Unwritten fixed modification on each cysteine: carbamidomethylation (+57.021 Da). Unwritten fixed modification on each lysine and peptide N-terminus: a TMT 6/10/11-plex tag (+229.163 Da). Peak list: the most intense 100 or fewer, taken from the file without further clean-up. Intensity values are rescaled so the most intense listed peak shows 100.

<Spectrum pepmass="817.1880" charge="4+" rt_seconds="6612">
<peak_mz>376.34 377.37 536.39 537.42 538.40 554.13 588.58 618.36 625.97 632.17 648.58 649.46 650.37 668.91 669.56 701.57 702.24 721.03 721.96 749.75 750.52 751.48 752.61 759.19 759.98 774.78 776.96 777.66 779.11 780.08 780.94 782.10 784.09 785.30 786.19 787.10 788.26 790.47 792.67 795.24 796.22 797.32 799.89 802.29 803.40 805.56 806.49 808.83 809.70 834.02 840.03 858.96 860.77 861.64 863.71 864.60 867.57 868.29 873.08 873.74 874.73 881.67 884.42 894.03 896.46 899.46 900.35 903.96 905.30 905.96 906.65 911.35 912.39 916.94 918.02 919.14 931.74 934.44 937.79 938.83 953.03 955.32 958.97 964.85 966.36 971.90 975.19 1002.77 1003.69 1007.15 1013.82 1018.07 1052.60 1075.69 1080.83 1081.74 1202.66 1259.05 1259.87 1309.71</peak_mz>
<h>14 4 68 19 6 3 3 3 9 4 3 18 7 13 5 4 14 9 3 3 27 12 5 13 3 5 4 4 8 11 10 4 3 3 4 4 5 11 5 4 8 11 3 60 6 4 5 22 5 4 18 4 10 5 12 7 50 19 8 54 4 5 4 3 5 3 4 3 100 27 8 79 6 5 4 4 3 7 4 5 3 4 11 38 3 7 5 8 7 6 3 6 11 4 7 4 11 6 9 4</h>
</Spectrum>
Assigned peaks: y1 at 376.34, y1 13C at 377.37, y2 at 536.39, y2 13C at 537.42, b11+++ at 625.97, y3 at 649.46, y3 13C at 650.37, b12+++ at 668.91, b14+++ at 721.03, y4 at 750.52, y4 13C at 751.48, y5 at 863.71, y5 13C at 864.60
Putative peptide: KAYWQVHM(ox)DQLEVGNELTLCK
Match confidence: 0.95
PTMs: oxidation on M8
Backbone bonds with an ion: 8 of 20
Residues the ladder does not order: K1-L11, V13-G14, N15-E16

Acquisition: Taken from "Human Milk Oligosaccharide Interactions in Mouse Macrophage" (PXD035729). The sample analysed here came from Mus musculus. Sample conditions: strain: RAW 264.7; material: macrophage cells; extract: streptavidin enrichment of probe-crosslinked proteins. The peptides come from proteins digested with trypsin. These are CID spectra. Fragment m/z values are accurate only to about 0.5.